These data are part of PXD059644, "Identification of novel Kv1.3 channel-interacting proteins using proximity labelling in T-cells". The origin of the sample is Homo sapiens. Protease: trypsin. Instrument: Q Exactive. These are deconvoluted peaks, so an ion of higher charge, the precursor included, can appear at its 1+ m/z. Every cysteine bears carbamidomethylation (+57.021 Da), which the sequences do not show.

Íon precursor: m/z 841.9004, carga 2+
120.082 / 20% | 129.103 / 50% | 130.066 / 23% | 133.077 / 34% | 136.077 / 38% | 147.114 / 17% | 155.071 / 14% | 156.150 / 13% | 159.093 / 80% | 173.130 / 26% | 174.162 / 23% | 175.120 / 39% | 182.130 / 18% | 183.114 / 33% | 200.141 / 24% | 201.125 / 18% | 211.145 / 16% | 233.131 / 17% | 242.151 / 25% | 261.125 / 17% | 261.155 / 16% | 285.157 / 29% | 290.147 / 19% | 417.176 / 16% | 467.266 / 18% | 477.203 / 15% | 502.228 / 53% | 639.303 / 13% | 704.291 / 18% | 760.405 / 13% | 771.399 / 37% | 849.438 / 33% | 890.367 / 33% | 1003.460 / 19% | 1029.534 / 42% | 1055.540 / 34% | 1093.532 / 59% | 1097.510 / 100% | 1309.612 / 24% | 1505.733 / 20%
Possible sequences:
* IPYSEPM(ox)PLSFEEK	likely, 80%
* IPYSEP(ox)MPLSFEEK	unlikely, 5%
* none of these	unlikely, 15%
Positional isomers that this scan does not fully resolve.
Protein's organism: Homo sapiens
Fragment annotation, taking the likeliest candidate: y1 147.114, y5 639.303, y7 849.438, y9 1093.532, y11 1309.612, b2 211.145, y1-H2O 129.103, y9-CH4SO 1029.534, y13-CH4SO 1505.733, immonium F 120.082, immonium Y 136.077